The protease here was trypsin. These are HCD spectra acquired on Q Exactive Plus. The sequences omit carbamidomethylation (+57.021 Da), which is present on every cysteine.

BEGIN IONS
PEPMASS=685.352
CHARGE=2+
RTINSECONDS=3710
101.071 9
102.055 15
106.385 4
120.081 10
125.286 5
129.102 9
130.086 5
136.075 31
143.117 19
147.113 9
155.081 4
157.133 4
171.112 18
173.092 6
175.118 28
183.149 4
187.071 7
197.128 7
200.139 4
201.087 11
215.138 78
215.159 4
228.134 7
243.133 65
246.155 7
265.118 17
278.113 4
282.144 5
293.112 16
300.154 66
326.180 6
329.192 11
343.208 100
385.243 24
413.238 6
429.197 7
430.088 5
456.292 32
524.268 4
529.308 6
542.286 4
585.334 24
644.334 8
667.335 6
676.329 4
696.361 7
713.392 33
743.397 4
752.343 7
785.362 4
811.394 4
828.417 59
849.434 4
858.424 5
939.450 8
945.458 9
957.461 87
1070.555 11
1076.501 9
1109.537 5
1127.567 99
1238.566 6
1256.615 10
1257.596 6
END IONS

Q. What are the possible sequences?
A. {"LEGLEDQELPAR": "99%"}

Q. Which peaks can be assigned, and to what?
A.
imm(Q): 101.07
imm(E): 102.06
int(GL-CO): 143.12
int(GL): 171.11
y1: 175.12
int(EG): 187.07
a2: 215.14
b2: 243.13
y2: 246.16
b3-H2O: 282.14
b3: 300.15
y3-NH3: 326.18
y3: 343.21
a4: 385.24
b4: 413.24
int(EGLE): 429.20
y4: 456.29
b5-H2O: 524.27
b5: 542.29
y5: 585.33
y6-NH3: 696.36
y6: 713.39
b7: 785.36
y7-NH3: 811.39
y7: 828.42
y8-H2O: 939.45
y8: 957.46
y9: 1070.56
y10: 1127.57
y11: 1256.62

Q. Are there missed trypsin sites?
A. Count: 0.

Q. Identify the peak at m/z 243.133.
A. Ion: b2. m/z: 243.133. Corresponds to the first 2 residues (LE), charge 1+.

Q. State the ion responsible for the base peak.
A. Assignment for m/z 343.208: y3, i.e. the last 3 residues (PAR), charge 1+.